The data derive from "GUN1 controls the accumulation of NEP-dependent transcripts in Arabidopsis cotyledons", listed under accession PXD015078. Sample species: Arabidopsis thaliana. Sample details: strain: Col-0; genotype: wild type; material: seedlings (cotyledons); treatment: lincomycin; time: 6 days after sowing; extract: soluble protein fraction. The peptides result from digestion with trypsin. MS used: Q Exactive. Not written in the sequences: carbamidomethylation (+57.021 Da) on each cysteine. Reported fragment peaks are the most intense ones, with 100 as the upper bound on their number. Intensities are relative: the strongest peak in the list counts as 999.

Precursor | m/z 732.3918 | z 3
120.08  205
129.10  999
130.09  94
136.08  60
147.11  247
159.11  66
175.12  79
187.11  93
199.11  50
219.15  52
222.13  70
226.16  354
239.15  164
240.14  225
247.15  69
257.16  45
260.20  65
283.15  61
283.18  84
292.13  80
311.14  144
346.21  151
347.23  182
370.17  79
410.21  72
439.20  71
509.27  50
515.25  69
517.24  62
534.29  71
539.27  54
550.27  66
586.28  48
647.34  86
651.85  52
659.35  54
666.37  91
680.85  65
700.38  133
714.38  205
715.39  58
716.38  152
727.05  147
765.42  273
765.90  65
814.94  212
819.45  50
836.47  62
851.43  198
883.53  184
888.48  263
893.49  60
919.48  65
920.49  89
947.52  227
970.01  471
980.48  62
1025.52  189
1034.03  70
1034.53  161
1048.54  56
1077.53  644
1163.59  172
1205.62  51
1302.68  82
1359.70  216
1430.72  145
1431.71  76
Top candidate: KQYFVVAGPKPEGFGQDSLK
Match probability: 0.99
Modified residues: none
Theoretical neutral mass: 2194.1423 Da
Matched intensity: 75%
Bonds covered: 16 of 19
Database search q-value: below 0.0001
Order taken from the database: G13-F14, G15-D17
Ion assignments:
y1-H2O	129.10
y10	1077.53
y18++	970.01
int. PK	226.16
y15++	765.42
y17++	888.48
y1	147.11
b2-NH3	240.14
y13	1359.70
y16++	814.94
imm F	120.08
y8	851.43
y19-NH3++	1025.52
y3	347.23
b2-H2O	239.15
y19++ isotope	1034.53
int. FVV	346.21
y14	1430.72
int. YF	311.14
y1-NH3	130.09
b5	666.37
y6	647.34
int. GPK	283.18
y12	1302.68
int. QY	292.13
int. YFV	410.21
int. QYF	439.20
y19++	1034.03
int. FV	247.15
b4-NH3	550.27
y2	260.20
b14-H2O++	765.90
b7	836.47
y9	980.48
int. YF-CO	283.15
b8	893.49
imm Y	136.08
y10++	539.27
int. FV-CO	219.15
y12++	651.85
y11	1205.62
int. PKPEG	509.27
b7-NH3	819.45
b2	257.16